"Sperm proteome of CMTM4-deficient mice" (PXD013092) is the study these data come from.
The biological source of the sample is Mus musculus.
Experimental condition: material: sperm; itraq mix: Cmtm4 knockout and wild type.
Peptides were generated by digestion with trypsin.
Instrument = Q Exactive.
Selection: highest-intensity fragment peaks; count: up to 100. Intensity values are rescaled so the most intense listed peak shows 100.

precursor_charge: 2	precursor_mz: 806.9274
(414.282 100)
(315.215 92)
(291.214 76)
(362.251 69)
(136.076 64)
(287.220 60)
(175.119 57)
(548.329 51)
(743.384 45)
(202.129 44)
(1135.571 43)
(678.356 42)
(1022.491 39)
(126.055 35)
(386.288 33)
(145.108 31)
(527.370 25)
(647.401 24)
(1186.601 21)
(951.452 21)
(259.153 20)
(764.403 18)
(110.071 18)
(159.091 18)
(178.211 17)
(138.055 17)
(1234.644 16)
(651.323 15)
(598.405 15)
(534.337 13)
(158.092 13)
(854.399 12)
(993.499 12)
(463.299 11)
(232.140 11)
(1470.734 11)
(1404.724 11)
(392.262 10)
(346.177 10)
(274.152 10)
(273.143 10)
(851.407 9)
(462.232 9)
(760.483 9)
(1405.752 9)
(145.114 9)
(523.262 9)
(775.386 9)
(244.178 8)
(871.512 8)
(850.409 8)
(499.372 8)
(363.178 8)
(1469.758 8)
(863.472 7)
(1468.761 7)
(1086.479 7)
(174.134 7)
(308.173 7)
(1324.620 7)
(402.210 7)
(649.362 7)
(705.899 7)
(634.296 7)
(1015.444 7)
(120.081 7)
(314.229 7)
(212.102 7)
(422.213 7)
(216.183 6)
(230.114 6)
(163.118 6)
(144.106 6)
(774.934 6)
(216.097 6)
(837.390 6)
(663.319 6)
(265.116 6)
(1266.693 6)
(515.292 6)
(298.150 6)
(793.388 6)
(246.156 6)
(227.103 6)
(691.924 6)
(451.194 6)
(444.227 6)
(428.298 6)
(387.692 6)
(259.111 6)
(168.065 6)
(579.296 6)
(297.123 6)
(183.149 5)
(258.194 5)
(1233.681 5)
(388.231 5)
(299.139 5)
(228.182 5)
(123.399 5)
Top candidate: [iTRAQ4plex]-GIVIATGDYTVM[Oxidation]GR (99%)
Modified residues: an iTRAQ 4-plex tag on the N-terminus and oxidation on M12
Theoretical neutral mass: 1611.8412 Da
Precursor mass error: -0.6 ppm
Matched intensity: 48%
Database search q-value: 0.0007
From protein: Sodium/potassium-transporting ATPase subunit alpha-4 (Atp1a4, Q9WV27)
Protein positions: 266-279
Precursor neutral mass: 1611.840 Da
Ions assigned:
136.076: immonium Y
145.108: cleaved tag
158.092: y1-NH3
174.134: a1
175.119: y1
202.129: b1
212.102: int(ATG-H2O)
230.114: int(ATG)
232.140: y2
287.220: a2
315.215: b2
386.288: a3
414.282: b3
499.372: a4
515.292: y5-CH4SO
527.370: b4
579.296: y5
598.405: b5
678.356: y6-CH4SO
774.934: p-CH4SO(2+)
793.388: y7-CH4SO
850.409: y8-CH4SO
871.512: b8
951.452: y9-CH4SO
1015.444: y9
1022.491: y10-CH4SO
1086.479: y10
1135.571: y11-CH4SO
1234.644: y12-CH4SO